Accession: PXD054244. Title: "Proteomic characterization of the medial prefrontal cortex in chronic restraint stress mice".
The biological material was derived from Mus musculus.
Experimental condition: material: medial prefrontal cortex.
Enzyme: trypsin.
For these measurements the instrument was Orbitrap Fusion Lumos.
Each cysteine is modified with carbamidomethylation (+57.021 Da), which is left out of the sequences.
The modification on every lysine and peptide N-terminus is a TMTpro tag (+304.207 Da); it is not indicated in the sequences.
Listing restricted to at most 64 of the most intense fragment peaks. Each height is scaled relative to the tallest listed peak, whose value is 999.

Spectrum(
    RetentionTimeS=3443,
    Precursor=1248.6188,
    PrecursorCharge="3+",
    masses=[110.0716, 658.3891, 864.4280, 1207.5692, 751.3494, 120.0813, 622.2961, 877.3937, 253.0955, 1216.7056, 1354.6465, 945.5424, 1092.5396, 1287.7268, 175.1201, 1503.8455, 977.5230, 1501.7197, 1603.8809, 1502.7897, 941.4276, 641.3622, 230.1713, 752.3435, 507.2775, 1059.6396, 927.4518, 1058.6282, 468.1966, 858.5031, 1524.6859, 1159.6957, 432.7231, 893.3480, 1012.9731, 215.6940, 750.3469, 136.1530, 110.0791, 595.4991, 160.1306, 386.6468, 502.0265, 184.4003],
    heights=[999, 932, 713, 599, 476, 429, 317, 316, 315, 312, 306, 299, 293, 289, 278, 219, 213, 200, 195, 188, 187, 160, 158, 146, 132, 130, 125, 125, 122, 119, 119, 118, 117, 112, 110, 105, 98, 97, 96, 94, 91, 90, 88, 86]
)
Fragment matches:
y1	175.1201
y6	658.3891
y8	858.5031
y9	945.5424
y10	1058.6282
y12	1216.7056
y13	1287.7268
y15	1502.7897
y16	1603.8809
b2	507.2775
b3	622.2961
b4	751.3494
b5	864.4280
b6	977.5230
b7	1092.5396
b8	1207.5692
b9	1354.6465
b10	1501.7197
b12²⁺	877.3937
b13²⁺	941.4276
y6-NH3	641.3622
internal HD	253.0955
Imm-H	110.0716
Imm-F	120.0813
y10 iso1	1059.6396
Top candidate: SDDELLDDFFHDQSTATSQAGTLSSIPTALTR
Confidence in the match: 0.99
Molecular formula: C154[13C]7H252N40[15N]2O60
Precursor error: +5.6 ppm
Matched intensity: 80%
Cleavages seen: 20 of 31
Organism: Mus musculus